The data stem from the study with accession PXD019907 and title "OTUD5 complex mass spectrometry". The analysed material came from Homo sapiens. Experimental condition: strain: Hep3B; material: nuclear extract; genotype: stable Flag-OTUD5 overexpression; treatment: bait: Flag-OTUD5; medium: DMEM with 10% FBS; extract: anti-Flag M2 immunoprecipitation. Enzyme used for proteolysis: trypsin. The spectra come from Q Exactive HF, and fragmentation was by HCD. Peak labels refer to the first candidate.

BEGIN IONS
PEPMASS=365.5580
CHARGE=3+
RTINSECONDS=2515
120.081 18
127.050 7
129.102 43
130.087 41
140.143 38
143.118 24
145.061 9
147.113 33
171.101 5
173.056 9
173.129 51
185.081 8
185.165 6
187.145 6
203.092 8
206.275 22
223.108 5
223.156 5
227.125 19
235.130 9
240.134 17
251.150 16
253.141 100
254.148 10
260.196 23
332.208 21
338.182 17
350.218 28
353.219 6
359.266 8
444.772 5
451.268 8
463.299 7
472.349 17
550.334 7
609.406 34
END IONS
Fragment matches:
129.10: y1-H2O
130.09: y1-NH3
145.06: a2
147.11: y1
173.06: b2
260.20: y2
338.18: internal-TVH
350.22: internal-VHL
359.27: y3
451.27: internal-LTVH
472.35: y4
609.41: y5
Assignment: DGLTVHLVIK [almost certain]
Calculated monoisotopic mass: 1093.6495 Da; Precursor error: +2.4 ppm; Explained intensity: 39%; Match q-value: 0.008; Neutral mass: 1093.652 Da; Order not fixed by the main ion series: D1-G2, L3-V5